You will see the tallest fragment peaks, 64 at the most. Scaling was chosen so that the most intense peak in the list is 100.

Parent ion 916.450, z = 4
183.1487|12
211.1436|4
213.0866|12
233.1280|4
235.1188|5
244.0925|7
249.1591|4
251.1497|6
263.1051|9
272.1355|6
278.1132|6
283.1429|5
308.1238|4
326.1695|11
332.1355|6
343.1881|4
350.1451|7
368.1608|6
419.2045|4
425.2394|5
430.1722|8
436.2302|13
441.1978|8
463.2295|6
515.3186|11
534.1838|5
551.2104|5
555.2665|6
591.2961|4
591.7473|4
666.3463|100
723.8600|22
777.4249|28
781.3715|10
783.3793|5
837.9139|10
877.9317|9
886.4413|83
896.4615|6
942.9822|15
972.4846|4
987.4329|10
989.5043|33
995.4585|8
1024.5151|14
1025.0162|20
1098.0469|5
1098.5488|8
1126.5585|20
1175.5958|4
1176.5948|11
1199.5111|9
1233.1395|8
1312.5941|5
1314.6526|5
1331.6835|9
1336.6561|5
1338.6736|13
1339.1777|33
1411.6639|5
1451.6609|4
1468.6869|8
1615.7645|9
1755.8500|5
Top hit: SGYNEWIHPDIVGFYLPLDDWRPDVIEFNR (prob. 0.99)
Mods: none | Intensity explained: 89% | Bonds covered: 18 of 29 | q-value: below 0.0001 | Species: Chlorobaculum tepidum
Marked peaks: y_3+ +FNR at 436.2302, y_4++ +E at 283.1429, y_6+ +VI at 777.4249, y_8+ +PD at 989.5043, y_10+ +WR at 1331.6835, y_10++ at 666.3463, y_11++ +D at 723.8600, y_12++ +D at 781.3715, y_13++ +L at 837.9139, y_14++ +P at 886.4413, y_14+++ at 591.2961, y_15++ +L at 942.9822, y_16++ +Y at 1024.5151, y_17++ +F at 1098.0469, y_18++ +G at 1126.5585, y_22++ at 1338.6736, b_3+ +SGY at 308.1238, b_5+ +NE at 551.2104, b_8+ +WIH at 987.4329, b_10+ +PD at 1199.5111, b_11+ +I at 1312.5941, b_12+ +V at 1411.6639, b_13+ +G at 1468.6869, b_14+ +F at 1615.7645, y_2-NH3+ at 272.1355, y_3-NH3+ at 419.2045, y_8-NH3+ at 972.4846, y_10-NH3+ at 1314.6526, y_14-NH3++ at 877.9317, b_5-NH3+ at 534.1838, b_10-NH3++ at 591.7473, b_13-NH3+ at 1451.6609, LP-CO internal at 183.1487, LP internal at 211.1436, PD internal at 213.0866, HP internal at 235.1188, NE internal at 244.0925, IH internal at 251.1497, YN internal at 278.1132, PDI internal at 326.1695, WR internal at 343.1881, HPD internal at 350.1451, GFY internal at 368.1608, PDIV internal at 425.2394, NEW internal at 430.1722, PLDD internal at 441.1978, IHPD internal at 463.2295, DWRP internal at 555.2665, PLDDWR internal at 783.3793, y_16++ 13C at 1025.0162, y_17++ 13C at 1098.5488, y_22++ 13C at 1339.1777

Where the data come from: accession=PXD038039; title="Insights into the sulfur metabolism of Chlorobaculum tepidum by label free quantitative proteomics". Sample origin: Chlorobaculum tepidum TLS. Recorded for this sample: material: whole cell lysate; time: 40 hours post incubation. Digestion: trypsin. Fragmentation: HCD.